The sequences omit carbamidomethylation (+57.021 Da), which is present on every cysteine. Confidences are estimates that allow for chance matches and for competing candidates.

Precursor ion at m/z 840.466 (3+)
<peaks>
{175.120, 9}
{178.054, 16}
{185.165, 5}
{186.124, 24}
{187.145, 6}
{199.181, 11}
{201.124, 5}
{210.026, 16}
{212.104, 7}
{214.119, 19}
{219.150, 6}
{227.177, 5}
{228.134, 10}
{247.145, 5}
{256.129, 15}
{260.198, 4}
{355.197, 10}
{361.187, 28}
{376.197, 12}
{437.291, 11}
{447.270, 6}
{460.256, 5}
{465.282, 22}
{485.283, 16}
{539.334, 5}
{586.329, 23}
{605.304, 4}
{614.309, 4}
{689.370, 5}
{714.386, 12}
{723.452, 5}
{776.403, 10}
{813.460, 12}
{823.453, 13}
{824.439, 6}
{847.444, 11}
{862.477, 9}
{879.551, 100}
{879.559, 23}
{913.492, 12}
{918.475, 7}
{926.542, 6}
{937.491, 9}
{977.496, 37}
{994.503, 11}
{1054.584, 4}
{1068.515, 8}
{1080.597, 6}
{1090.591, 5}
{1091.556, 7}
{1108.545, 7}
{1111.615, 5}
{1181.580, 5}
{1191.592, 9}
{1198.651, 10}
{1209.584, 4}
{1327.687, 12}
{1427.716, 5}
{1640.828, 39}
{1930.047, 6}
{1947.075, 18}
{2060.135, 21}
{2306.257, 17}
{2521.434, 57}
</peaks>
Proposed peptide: NVFVIGATNRPDQIDPAILRPGR (prob. 0.90)
Modifications: none | Elemental formula: C111H183N35O32 | Monoisotopic mass: 2518.3768 Da | Share of listed intensity explained: 32% | Cleavages seen: 5 of 22 | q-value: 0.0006 | Organism: Saccharomyces cerevisiae | Observed mass: 2518.376 Da | Residues the ladder does not order: N1-V2, I5-D15, P16-G22
Peak identities:
<peaks>
{175.120, 9} y_1
{178.054, 16} none
{185.165, 5} none
{186.124, 24} a_2
{187.145, 6} none
{199.181, 11} none
{201.124, 5} none
{210.026, 16} none
{212.104, 7} none
{214.119, 19} b_2
{219.150, 6} none
{227.177, 5} none
{228.134, 10} none
{247.145, 5} none
{256.129, 15} none
{260.198, 4} none
{355.197, 10} none
{361.187, 28} b_3
{376.197, 12} none
{437.291, 11} none
{447.270, 6} none
{460.256, 5} b_4
{465.282, 22} none
{485.283, 16} none
{539.334, 5} none
{586.329, 23} none
{605.304, 4} none
{614.309, 4} none
{689.370, 5} none
{714.386, 12} none
{723.452, 5} none
{776.403, 10} none
{813.460, 12} none
{823.453, 13} none
{824.439, 6} none
{847.444, 11} none
{862.477, 9} none
{879.551, 100} y_8
{879.559, 23} none
{913.492, 12} none
{918.475, 7} none
{926.542, 6} none
{937.491, 9} none
{977.496, 37} none
{994.503, 11} none
{1054.584, 4} b_10-H2O
{1068.515, 8} none
{1080.597, 6} none
{1090.591, 5} none
{1091.556, 7} none
{1108.545, 7} none
{1111.615, 5} none
{1181.580, 5} none
{1191.592, 9} none
{1198.651, 10} none
{1209.584, 4} none
{1327.687, 12} none
{1427.716, 5} none
{1640.828, 39} b_15
{1930.047, 6} none
{1947.075, 18} none
{2060.135, 21} y_19
{2306.257, 17} y_21
{2521.434, 57} none
</peaks>

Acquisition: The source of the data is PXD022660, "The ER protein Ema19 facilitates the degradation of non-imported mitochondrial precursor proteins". Species in the dataset: Chlamydomonas reinhardtii and Saccharomyces cerevisiae. Recorded for this sample: material: cell lysate; medium: full medium with 2% glucose; extract: GFP-Trap co-immunoprecipitation, on-bead tryptic digest. Protease: trypsin. Tandem mass spectra were obtained on Q Exactive HF. Processing: isotope clusters collapsed and converted to charge 1; other peaks left as measured.